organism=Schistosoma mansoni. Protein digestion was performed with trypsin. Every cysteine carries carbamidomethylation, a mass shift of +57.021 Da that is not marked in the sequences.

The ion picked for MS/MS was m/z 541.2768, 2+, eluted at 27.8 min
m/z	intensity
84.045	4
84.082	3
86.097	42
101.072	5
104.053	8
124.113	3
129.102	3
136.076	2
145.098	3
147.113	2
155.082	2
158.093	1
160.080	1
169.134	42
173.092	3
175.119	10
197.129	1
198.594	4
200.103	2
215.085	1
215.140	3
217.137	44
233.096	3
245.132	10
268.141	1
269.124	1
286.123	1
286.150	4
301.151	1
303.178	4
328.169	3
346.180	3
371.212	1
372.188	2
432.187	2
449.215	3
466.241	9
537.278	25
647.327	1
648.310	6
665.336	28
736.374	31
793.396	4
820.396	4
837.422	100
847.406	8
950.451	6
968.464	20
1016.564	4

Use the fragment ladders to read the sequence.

The uncharged mass of the precursor at m/z 541.2768 (2+) is 1080.539 Da.

y fragments, read from the C-terminus, starting with one water and one proton (19.018):
y1 175.119: +156.101 = R
y2 303.178: +128.059 = Q
y3 466.241: +163.063 = Y
y4 537.278: +71.037 = A
y5 665.336: +128.058 = Q
y6 736.374: +71.038 = A
y7 837.422: +101.048 = T
y8 968.464: +131.042 = M
Step from the last y ion to MH+: 113.08 = L/I

Series: b; read from: N-terminus; start: a proton (1.007):
b2 245.132: +244.125 = perhaps F + P, or L/I + M (order unknown)
b3 346.180: +101.048 = T

The peptide assignment is IMTAQAYQR, for which the calculated mass is 1080.539 Da. Note that the steps do not separate L from I.

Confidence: confident
Peak assignments: 175.119: y1, 303.178: y2, 466.241: y3, 537.278: y4, 665.336: y5, 736.374: y6, 837.422: y7, 968.464: y8, 245.132: b2, 346.180: b3, 158.093: y1-NH3, 286.150: y2-NH3, 449.215: y3-NH3, 648.310: y5-NH3, 820.396: y7-NH3, 950.451: y8-H2O, 328.169: b3-H2O, 217.137: a2, 145.098: internal TA-CO, 155.082: internal TA-H2O, 173.092: internal TA, 200.103: internal AQ, 215.085: internal MT-H2O, 233.096: internal MT, 301.151: internal TAQ, 372.188: internal TAQA, 84.045: Q-NH3 immonium, 86.097: L/I immonium, 101.072: Q immonium, 104.053: M immonium, 136.076: Y immonium